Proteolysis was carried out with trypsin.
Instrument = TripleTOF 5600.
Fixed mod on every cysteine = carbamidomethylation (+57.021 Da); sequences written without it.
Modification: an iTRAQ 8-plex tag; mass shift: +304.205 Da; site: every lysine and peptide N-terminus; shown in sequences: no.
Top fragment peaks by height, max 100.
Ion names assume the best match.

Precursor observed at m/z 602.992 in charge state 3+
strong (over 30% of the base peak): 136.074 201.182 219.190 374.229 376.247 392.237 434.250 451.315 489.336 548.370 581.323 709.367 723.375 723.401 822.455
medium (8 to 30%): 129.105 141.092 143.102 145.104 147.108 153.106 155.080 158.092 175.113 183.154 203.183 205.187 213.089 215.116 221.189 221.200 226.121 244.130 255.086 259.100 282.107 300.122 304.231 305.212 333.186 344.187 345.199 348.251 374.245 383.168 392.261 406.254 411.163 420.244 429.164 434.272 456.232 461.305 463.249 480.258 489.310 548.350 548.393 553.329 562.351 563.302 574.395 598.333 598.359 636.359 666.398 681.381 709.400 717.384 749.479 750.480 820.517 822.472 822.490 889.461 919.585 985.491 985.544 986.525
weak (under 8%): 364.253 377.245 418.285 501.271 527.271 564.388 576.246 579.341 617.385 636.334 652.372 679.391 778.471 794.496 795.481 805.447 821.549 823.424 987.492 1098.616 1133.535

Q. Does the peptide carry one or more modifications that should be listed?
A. The answer is no.

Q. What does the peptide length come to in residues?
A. The peptide is 13 residues long.

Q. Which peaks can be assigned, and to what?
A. 333.19 y3 +TGR | 480.26 y4 +F | 636.36 y6 +GV | 723.38 y7 +S | 822.46 y8 +V | 985.49 y9 +Y | 434.25 b1 +E | 581.32 b2 +F | 822.47 b4 +QL | 985.54 b5 +Y | 158.09 y1-NH3 | 215.12 y2-NH3 | 805.45 b4-NH3 | 406.25 a1 | 553.33 a2 | 681.38 a3 | 244.13 internal-VSG | 136.07 Y immonium | 305.21 whole tag

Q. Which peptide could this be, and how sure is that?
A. EFQLYVSGVFTGR, probability 0.99

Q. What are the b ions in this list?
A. b1, b2, b4 and b5.

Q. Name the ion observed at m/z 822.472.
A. The m/z 822.472 peak is b4, meaning the first 4 residues (EFQL), charge 1+.